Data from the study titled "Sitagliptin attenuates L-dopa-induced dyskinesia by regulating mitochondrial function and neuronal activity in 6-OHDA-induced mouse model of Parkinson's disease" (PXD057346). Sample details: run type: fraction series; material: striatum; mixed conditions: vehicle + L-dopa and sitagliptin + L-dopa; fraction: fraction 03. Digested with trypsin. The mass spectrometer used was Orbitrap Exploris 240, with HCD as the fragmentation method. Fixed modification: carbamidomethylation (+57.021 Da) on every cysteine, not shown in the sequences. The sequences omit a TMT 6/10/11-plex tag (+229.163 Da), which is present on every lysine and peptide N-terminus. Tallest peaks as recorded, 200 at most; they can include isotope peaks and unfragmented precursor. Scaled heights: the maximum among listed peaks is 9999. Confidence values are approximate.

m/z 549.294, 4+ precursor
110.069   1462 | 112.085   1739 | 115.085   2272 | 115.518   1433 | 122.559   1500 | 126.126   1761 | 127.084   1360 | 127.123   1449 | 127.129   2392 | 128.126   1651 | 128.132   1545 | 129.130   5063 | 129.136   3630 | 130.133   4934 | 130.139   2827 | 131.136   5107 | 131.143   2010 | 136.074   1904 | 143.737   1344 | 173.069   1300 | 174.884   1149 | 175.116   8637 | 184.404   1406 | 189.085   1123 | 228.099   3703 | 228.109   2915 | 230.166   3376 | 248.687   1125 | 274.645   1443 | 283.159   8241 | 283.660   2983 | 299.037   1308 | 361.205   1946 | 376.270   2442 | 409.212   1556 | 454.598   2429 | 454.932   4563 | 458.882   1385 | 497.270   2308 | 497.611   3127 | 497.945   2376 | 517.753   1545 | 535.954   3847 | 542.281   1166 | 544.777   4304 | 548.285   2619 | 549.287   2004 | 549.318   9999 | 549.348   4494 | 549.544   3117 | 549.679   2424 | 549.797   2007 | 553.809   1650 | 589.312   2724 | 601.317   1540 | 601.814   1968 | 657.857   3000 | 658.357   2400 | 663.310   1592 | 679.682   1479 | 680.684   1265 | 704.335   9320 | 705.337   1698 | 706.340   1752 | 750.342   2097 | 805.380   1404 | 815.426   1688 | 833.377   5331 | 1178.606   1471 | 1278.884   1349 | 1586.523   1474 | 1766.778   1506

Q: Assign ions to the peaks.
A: 112.085 (imm(R-NH3)), 126.126 (reporter ion), 127.123 (reporter ion), 127.129 (reporter ion), 128.126 (reporter ion), 128.132 (reporter ion), 129.130 (reporter ion), 129.136 (reporter ion), 130.133 (reporter ion), 130.139 (reporter ion), 131.136 (reporter ion), 131.143 (reporter ion), 136.074 (imm(Y)), 175.116 (y1), 230.166 (whole tag), 274.645 (y4-NH3^2), 283.159 (y4^2), 283.660 (y4^2 isotope), 361.205 (b1), 454.598 (y11^3), 497.270 (y8^2), 497.611 (y12^3), 497.945 (y12^3 isotope), 535.954 (y13^3), 544.777 (b7^2), 553.809 (y9^2), 589.312 (b3), 601.317 (b8^2), 601.814 (b8^2 isotope), 657.857 (b9^2), 658.357 (b9^2 isotope), 663.310 (y5-NH3), 704.335 (b4), 705.337 (b4 isotope), 750.342 (y6-NH3), 805.380 (a5), 815.426 (b12^2), 833.377 (b5)

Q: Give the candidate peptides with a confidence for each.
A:
#1 MIDDEVRILISDAYRR, 99%

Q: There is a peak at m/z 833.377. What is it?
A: mz=833.377; ion=b5; description=the first 5 residues (MIDDE), charge 1+